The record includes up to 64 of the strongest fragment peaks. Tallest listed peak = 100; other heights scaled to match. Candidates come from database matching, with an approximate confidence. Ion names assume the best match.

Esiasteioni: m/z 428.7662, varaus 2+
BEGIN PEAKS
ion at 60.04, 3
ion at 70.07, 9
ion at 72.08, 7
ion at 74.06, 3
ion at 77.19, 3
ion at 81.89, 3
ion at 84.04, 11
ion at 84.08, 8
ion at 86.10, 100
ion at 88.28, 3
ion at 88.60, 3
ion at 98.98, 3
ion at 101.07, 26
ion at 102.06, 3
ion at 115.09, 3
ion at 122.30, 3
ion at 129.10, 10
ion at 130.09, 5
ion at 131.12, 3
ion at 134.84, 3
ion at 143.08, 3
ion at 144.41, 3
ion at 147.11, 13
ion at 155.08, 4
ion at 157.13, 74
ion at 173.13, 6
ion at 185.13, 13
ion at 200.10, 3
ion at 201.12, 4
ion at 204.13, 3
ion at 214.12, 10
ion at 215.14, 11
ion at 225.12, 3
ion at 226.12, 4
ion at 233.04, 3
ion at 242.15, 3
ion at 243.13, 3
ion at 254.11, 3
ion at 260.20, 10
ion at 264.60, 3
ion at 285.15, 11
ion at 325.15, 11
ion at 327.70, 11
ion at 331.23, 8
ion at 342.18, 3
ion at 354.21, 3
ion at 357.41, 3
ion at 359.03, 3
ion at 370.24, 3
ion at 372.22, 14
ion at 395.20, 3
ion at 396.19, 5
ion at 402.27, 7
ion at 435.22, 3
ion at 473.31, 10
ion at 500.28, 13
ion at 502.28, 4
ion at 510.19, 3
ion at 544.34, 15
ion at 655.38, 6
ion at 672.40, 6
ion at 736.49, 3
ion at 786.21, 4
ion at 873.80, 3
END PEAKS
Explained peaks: 147.11 -> y1 +K; 260.20 -> y2 +L; 331.23 -> y3 +A; 402.27 -> y4 +A; 473.31 -> y5 +A; 544.34 -> y6 +A; 672.40 -> y7 +Q; 185.13 -> b2 +AL; 129.10 -> y1-H2O; 130.09 -> y1-NH3; 655.38 -> y7-NH3; 157.13 -> a2; 115.09 -> int AA-CO; 143.08 -> int AA; 200.10 -> int QA; 214.12 -> int AAA; 242.15 -> int LQ; 285.15 -> int AAAA; 342.18 -> int QAAA; 84.04 -> Imm-Q-NH3; 84.08 -> Imm-K-NH3; 86.10 -> Imm-L/I; 101.07 -> Imm-Q
Candidate: ALQAAAALK [high]
Precursor mass error: +0.1 ppm
Bond coverage: 7 of 8
From protein: long-chain-fatty-acid--CoA ligase (zgc:101540, A0A671VUI8)
Location: 94-102
Protein's organism: Sparus aurata
Observed mass: 855.518 Da
Order not fixed by the main ion series: A1-L2

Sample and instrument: Organism of origin: Sparus aurata. Conditions of this sample: material: liver; trial: overcrowding; time: 54 days. Protease for the digest: trypsin. Instrument used: Q Exactive.